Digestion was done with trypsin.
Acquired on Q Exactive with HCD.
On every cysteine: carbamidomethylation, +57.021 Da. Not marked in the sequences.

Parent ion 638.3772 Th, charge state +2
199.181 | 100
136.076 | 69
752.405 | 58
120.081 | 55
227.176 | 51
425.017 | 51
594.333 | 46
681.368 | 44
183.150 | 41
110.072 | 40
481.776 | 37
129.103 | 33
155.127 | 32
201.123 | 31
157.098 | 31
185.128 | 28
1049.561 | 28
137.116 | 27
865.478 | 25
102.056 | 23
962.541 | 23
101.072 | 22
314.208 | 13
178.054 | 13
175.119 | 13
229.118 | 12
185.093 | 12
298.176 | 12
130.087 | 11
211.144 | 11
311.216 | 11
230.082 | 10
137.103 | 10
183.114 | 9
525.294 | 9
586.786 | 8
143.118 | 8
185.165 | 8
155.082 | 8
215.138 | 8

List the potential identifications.
LISPLASPADGVK(+8.01)
Estimated probability: 99%

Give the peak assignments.
| m/z | ion |
|---|---|
| 155.127 | y1 |
| 311.216 | y3 |
| 594.333 | y6 |
| 681.368 | y7 |
| 752.405 | y8 |
| 865.478 | y9 |
| 962.541 | y10 |
| 481.776 | y10++ |
| 1049.561 | y11 |
| 525.294 | y11++ |
| 227.176 | b2 |
| 314.208 | b3 |
| 137.116 | y1-H2O |
| 199.181 | a2 |
| 129.103 | int. GV-CO |
| 157.098 | int. GV |
| 183.114 | int. IS-H2O |
| 183.150 | int. PL-CO |
| 185.093 | int. SP |
| 185.128 | int. LA |
| 201.123 | int. IS |
| 211.144 | int. PL |
| 298.176 | int. ISP |

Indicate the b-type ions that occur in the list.
b2 and b3.

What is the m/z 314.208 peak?
The signal at m/z 314.208 corresponds to b3, namely the first 3 residues (LIS), charge 1+.

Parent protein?
Protein ELYS (AHCTF1, Q8WYP5, Homo sapiens), residues 2220 to 2232.

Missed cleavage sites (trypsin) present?
Missed sites: 0.